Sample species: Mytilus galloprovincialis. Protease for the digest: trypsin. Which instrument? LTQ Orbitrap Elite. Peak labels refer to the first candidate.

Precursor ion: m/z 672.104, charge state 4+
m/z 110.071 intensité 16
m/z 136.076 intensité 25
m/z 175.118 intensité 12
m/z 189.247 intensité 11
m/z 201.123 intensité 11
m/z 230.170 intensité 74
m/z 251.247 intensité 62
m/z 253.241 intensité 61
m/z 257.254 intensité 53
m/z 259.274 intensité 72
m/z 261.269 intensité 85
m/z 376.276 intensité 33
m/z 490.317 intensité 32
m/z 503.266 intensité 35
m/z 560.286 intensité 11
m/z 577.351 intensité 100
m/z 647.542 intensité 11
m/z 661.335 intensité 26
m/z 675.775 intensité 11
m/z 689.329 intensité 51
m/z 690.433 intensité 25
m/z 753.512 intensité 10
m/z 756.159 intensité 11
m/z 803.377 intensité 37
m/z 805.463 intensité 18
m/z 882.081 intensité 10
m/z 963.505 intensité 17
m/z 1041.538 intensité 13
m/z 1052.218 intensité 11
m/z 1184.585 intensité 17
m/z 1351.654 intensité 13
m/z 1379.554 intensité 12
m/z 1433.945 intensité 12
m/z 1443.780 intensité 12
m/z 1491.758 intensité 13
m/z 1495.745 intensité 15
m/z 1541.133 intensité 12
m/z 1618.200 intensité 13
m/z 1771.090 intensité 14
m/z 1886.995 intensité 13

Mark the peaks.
[(376.276, "y1 +K(tmt)"), (490.317, "y2 +N"), (577.351, "y3 +S"), (690.433, "y4 +I"), (805.463, "y5 +D"), (503.266, "b3 +(tmt)-GTD"), (560.286, "b4 +G"), (689.329, "b5 +E"), (803.377, "b6 +N"), (661.335, "a5"), (136.076, "immonium Y"), (230.170, "whole tag")]

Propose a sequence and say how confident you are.
(tmt)-GTDGENTENK(tmt)GGVYDISNK(tmt) (very high, 99%)